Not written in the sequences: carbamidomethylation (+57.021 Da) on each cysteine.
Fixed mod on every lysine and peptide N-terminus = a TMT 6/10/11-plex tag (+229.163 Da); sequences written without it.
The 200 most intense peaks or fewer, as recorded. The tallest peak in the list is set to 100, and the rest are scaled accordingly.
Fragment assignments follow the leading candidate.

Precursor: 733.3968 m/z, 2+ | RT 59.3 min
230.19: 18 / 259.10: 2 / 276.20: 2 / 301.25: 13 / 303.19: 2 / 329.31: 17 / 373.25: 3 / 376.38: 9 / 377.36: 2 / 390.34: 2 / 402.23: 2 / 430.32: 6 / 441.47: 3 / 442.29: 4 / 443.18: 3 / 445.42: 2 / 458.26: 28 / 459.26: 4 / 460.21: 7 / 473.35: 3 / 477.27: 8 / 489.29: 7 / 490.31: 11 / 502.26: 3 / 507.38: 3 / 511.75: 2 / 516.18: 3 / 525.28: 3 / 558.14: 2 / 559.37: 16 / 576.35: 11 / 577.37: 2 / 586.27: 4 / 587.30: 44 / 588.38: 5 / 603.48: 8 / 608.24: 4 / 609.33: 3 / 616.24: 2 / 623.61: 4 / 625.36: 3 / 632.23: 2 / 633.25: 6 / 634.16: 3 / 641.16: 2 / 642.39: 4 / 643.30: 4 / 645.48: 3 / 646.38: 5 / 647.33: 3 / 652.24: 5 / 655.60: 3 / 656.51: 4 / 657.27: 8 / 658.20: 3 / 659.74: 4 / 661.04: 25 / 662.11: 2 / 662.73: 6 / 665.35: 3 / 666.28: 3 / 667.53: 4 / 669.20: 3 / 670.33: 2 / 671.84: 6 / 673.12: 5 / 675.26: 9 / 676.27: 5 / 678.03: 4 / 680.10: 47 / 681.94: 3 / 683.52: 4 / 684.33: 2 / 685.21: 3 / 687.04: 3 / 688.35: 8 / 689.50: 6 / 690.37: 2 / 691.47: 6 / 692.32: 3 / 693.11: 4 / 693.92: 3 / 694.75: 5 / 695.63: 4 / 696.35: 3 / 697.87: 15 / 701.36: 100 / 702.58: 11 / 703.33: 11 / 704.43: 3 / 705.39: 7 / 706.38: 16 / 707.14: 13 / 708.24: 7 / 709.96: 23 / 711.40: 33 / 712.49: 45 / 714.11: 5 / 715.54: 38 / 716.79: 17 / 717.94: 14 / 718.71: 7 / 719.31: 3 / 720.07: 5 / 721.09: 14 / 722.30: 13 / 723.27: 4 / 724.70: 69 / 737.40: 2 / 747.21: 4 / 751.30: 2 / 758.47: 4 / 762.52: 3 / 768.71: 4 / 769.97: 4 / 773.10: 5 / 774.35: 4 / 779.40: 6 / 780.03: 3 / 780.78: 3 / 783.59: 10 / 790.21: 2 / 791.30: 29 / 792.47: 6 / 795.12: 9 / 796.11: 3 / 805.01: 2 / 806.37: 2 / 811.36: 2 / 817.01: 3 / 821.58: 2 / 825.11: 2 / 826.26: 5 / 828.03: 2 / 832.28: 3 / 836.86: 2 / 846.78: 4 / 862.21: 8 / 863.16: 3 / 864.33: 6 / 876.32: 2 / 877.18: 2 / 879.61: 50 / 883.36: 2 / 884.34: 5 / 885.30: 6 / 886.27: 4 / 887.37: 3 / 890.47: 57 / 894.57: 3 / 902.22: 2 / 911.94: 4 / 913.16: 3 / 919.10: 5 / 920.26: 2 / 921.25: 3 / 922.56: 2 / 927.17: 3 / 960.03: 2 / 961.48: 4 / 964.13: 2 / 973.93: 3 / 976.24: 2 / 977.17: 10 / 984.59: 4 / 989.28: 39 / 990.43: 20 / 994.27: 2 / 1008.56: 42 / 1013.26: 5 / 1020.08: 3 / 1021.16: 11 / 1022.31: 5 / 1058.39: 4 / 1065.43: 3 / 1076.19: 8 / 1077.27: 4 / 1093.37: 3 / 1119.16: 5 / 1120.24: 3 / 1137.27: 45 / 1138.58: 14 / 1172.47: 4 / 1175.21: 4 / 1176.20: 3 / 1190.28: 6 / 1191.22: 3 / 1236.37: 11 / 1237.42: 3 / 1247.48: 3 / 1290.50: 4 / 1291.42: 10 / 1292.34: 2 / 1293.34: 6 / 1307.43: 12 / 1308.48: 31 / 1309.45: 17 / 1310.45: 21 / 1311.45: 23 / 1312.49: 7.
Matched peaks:
m/z 724.70: parent-H2O 2+
m/z 890.47: b6
m/z 879.61: y8
m/z 1137.27: y10
m/z 587.30: b3
m/z 1008.56: y9
m/z 791.30: b5
m/z 458.26: b2
m/z 329.31: b1
m/z 706.38: a4
m/z 559.37: a3
m/z 301.25: a1
m/z 576.35: y5
m/z 675.26: y6
m/z 657.27: y6-H2O
m/z 477.27: y4
m/z 430.32: a2
m/z 792.47: b5 isotope
m/z 588.38: b3 isotope
m/z 658.20: y6-H2O isotope
m/z 390.34: y3
m/z 577.37: y5 isotope
m/z 276.20: y2
Best candidate: VEEFGVVSNTR
Confidence in the match: almost certain
PTMs: only the fixed ones
Bond coverage: 8 of 10
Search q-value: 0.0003
Protein: Cyclin-C (CCNC, P24863)
Measured neutral mass: 1464.779 Da
Order not shown by the fragments: F4-G5, T10-R11

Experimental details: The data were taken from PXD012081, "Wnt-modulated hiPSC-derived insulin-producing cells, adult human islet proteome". Sample source (organism): Homo sapiens. Recorded for this sample: run type: fraction series; material: hiPSC-derived pancreatic endocrine cells and adult pancreatic islets (mixed in TMT pool); extract: basic pH reversed-phase peptide fraction. Cleaved with trypsin. These are CID spectra acquired on Orbitrap Fusion. MS2 resolution: low (0.5 m/z tolerance).